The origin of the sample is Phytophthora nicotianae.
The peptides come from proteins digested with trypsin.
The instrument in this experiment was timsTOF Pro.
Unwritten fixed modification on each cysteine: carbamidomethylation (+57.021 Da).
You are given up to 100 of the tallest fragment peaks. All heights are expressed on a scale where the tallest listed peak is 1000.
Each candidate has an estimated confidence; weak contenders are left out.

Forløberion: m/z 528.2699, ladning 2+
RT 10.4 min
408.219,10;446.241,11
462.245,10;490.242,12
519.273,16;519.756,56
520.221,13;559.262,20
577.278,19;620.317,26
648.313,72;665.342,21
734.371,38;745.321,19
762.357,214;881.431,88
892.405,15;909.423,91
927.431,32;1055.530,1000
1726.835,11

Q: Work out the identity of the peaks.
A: 490.242 b4 | 577.278 b5 +S | 648.313 b6 +A | 762.357 b7 +N | 909.423 b8 +F | 559.262 b5-H2O | 745.321 b7-NH3 | 892.405 b8-NH3 | 462.245 a4 | 620.317 a6 | 881.431 a8 | 519.756 p-NH3²⁺ | 1055.530 p

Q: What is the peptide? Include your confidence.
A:
* RDFASANFK (confident, 99%)

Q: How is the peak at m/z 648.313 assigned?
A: Peak at m/z 648.313, assigned b6: the first 6 residues (RDFASA), charge 1+.

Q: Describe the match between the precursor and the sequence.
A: m/z calculated: 528.2671. Resulting error: +5.4 ppm.

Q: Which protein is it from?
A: Peptidase C1A papain C-terminal domain-containing protein (L917_10703, W2KZW9), residues 421 to 429; the same sequence is also encoded elsewhere (other genes: 2).